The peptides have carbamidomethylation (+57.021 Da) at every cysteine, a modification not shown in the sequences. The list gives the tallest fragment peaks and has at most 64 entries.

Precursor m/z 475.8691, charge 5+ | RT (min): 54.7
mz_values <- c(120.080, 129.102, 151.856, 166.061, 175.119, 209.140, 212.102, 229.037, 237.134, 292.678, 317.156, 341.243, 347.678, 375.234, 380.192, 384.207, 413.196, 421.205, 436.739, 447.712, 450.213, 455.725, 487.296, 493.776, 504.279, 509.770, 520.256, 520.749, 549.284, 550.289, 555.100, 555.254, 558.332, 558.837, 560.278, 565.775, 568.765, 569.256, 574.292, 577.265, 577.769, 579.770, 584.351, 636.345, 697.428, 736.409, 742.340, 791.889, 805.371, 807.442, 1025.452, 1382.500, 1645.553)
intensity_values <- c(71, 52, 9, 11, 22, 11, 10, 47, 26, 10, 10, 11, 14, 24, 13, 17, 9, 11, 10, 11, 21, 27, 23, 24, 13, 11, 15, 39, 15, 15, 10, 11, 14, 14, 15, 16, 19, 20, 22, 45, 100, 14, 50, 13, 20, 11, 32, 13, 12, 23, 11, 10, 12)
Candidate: KLEGHELPNELPAHLLPPSKR (99%)
Modifications: none
Calculated monoisotopic mass: 2374.3121 Da
Precursor error: -1.3 ppm
Bonds covered: 10 of 20
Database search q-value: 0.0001
Protein match: EH domain-containing protein 3 (EHD3, Q9NZN3)
Neutral mass: 2374.309 Da
Order not shown by the fragments: K1-E6, P12-L15, P18-K20
Peaks accounted for: 175.119 = y1 | 292.678 = y5 2+ | 347.678 = b6 2+ | 380.192 = int. HEL | 487.296 = y4 | 509.770 = b9 2+ | 558.332 = y10 2+ | 558.837 = y10 2+ M+1 | 565.775 = b10-NH3 2+ | 574.292 = b10 2+ | 584.351 = y5 | 697.428 = y6 | 736.409 = y13 2+ | 807.442 = b7

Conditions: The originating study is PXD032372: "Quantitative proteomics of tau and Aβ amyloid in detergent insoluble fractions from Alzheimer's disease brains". Taxon: Homo sapiens. Conditions of this sample: material: frontal cortex; clinical group: Alzheimer's disease. Proteolysis: Lys-N. Spectra were acquired by HCD fragmentation; the instrument was Orbitrap Eclipse.